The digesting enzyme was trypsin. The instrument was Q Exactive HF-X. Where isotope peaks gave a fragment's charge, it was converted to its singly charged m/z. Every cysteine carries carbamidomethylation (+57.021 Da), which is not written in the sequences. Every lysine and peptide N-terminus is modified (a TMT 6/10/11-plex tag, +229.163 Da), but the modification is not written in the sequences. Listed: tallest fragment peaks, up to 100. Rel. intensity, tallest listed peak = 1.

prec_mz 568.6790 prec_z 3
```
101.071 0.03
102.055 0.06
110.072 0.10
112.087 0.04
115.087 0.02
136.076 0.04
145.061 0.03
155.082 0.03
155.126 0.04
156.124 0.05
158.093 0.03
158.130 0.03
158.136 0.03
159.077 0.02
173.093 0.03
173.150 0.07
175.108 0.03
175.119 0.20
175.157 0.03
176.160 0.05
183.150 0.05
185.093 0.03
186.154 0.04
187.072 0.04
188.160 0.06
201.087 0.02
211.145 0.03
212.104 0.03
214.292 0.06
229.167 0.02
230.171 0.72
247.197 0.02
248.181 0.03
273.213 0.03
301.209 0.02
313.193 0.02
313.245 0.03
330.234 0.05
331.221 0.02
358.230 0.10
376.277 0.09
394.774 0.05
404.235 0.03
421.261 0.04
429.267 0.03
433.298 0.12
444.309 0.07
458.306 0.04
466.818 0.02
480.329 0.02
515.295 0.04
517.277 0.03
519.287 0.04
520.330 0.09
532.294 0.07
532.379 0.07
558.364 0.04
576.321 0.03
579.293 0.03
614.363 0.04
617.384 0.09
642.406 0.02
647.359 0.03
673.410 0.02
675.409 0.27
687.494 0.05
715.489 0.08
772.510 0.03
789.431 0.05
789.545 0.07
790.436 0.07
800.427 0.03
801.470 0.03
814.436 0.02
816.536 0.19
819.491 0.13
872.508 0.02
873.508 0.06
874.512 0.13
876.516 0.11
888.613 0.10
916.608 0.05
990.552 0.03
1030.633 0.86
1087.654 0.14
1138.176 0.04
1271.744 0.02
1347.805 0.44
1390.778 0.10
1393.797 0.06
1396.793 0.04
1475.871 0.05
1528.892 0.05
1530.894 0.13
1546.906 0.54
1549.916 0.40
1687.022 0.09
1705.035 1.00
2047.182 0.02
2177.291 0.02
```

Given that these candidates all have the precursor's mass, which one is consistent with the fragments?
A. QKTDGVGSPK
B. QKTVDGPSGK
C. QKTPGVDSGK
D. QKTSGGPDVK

B, peptide QKTVDGPSGK. Counting the matched b and y ions gives 6 for A, 12 for B, 7 for C and 5 for D.

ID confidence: 0.99
Peaks accounted for: 376.277 [y1], 433.298 [y2], 520.330 [y3], 617.384 [y4], 789.431 [y6], 358.230 [b1], 715.489 [b2], 816.536 [b3], 458.306 [b4 2+], 1030.633 [b5], 1087.654 [b6], 1271.744 [b8], 330.234 [a1], 687.494 [a2], 673.410 [internal KTVD], 101.071 [Imm-Q], 230.171 [tag ion]